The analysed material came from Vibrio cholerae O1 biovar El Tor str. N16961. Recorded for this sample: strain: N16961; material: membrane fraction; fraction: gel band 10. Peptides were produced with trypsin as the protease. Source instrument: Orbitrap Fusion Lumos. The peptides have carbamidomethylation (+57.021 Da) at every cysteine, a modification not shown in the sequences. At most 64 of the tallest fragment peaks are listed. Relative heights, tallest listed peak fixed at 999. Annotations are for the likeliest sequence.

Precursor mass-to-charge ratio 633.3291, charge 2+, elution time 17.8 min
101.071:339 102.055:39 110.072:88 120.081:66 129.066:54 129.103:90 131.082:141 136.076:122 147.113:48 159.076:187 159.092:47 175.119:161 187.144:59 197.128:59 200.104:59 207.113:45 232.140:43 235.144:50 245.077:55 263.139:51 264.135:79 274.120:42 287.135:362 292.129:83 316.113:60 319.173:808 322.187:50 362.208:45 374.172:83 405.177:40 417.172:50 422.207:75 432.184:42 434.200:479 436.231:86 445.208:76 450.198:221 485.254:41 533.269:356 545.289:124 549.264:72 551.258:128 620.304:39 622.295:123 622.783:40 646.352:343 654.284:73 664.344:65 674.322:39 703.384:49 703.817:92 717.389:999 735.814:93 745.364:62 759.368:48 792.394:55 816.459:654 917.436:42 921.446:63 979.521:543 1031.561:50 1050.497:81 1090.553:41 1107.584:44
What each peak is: 175.12 [y1], 232.14 [y2], 319.17 [y3], 434.20 [y4], 533.27 [y5], 646.35 [y6], 717.39 [y7], 816.46 [y8], 979.52 [y9], 1107.58 [y10], 159.08 [b2], 287.14 [b3], 450.20 [b4], 549.26 [b5], 620.30 [b6], 417.17 [y4-NH3], 1090.55 [y10-NH3], 545.29 [y10-H2O^2+], 432.18 [b4-H2O], 131.08 [a2], 422.21 [a4], 200.10 [internal AQ], 235.14 [internal YV-CO], 263.14 [internal YV], 264.14 [internal QY-CO], 292.13 [internal QY], 101.07 [imm(Q)], 136.08 [imm(Y)]
Rank 1: SAQYVALVDSGR (confidence 0.99)
PTMs: none
Theoretical neutral mass: 1264.6412 Da
Explained intensity: 74%
Protein's organism: Vibrio cholerae
Order not fixed by the main ion series: S1-A2